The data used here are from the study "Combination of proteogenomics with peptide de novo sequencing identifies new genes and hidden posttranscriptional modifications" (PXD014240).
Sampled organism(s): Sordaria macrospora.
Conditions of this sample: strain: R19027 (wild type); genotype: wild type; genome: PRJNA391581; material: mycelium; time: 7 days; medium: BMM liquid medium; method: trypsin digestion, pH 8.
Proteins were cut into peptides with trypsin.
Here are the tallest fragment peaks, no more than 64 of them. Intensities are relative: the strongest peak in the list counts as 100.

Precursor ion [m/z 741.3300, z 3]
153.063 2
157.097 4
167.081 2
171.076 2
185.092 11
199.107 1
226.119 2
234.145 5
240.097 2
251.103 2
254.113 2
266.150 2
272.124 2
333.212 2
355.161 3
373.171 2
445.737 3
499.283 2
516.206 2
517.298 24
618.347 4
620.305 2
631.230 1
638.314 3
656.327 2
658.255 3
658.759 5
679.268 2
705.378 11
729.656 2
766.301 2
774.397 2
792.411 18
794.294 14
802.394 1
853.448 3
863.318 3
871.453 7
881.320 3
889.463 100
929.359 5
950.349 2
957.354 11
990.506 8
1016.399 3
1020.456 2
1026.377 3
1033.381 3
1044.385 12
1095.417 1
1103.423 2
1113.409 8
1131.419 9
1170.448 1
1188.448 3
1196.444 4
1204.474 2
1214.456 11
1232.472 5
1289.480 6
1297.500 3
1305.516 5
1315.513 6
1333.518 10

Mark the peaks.
y2 at 234.145, y3 at 333.212, y5 at 517.298, y6 at 618.347, y7 at 705.378, y8 at 792.411, y9 at 889.463, y10 at 990.506, b5 at 679.268, b6 at 794.294, b7 at 957.354, b8 at 1044.385, b9 at 1131.419, b10 at 1232.472, b11 at 1333.518, y5-H2O at 499.283, y8-H2O at 774.397, y9-H2O at 871.453, b8-H2O at 1026.377, b9-H2O at 1113.409, b10-H2O at 1214.456, b11-H2O at 1315.513, b11-H2O++ at 658.255, a2 at 251.103, a6 at 766.301, a7 at 929.359, a8 at 1016.399, a9 at 1103.423, a10 at 1204.474, a11 at 1305.516, internal PS-CO at 157.097, internal PS-H2O at 167.081, internal PS at 185.092, internal TP at 199.107, internal PSS-H2O at 254.113, internal PSS at 272.124, internal TPSS at 373.171, internal DDRE at 516.206

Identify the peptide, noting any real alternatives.
YDDREDYSSTTPSSTPSVSK
Chance of being right: 0.99